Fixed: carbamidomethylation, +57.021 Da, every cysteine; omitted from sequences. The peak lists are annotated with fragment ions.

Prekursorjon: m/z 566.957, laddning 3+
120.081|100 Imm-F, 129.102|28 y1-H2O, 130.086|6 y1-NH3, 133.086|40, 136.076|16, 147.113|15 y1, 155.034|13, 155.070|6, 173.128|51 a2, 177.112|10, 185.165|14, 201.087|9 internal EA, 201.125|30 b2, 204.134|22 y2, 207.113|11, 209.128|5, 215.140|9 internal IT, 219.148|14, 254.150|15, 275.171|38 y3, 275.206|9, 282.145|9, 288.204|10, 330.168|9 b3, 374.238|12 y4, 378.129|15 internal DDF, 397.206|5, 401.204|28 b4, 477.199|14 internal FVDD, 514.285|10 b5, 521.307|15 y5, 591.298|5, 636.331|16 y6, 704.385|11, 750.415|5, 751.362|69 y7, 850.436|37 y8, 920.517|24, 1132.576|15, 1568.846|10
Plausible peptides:
#1 TVEAITSFVDDFVAGK: high
Formula: C77H119N17O26
Calculated mass: 1697.8512 Da
Explained intensity: 68%
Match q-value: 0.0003
Observed mass: 1697.849 Da
Residues the ladder does not order: T1-V2, T6-F8

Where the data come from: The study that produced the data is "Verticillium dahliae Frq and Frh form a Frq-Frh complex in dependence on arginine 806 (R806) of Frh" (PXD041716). Source organism: Verticillium dahliae JR2. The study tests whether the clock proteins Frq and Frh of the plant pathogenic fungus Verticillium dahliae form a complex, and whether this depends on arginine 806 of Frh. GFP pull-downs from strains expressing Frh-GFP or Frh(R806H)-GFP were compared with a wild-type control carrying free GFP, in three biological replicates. Conditions of this sample: strain: JR2; material: mycelium; medium: simulated xylem medium; time: 2 days; extract: GFP pull-down eluate. For digestion, trypsin was used. Spectra were acquired on Q Exactive HF. Charge deconvolution was applied to those fragments whose charge was readable.